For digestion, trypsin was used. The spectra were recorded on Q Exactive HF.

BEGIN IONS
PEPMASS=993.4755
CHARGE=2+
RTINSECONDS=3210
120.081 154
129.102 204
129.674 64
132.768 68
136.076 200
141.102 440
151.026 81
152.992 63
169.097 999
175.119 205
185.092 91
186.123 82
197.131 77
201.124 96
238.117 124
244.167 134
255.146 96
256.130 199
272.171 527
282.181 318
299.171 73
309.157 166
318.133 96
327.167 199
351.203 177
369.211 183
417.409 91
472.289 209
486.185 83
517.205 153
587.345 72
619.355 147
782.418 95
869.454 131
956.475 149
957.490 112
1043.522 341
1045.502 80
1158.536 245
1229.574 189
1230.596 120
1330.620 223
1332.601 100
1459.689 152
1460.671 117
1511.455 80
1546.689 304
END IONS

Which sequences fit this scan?
SAPALSETADSSSYFSIPR - very high, 98%

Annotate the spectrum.
y1 (175.12); y2 (272.17); y4 (472.29); y5 (619.36); y6 (782.42); y7 (869.45); y8 (956.48); y9 (1043.52); y10 (1158.54); y11 (1229.57); y12 (1330.62); y13 (1459.69); y14 (1546.69); b3 (256.13); b4 (327.17); y2-NH3 (255.15); b3-H2O (238.12); b4-H2O (309.16); a4 (299.17); int. AP-CO (141.10); int. AP (169.10); int. LS (201.12); int. PAL (282.18); int. PALS (369.21); immonium F (120.08); immonium Y (136.08)

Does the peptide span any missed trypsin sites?
It has none.

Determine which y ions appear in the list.
y1, y2, y4, y5, y6, y7, y8, y9, y10, y11, y12, y13 and y14.

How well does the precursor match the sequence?
The calculated value is m/z 993.4762, and the resulting error is -0.7 ppm.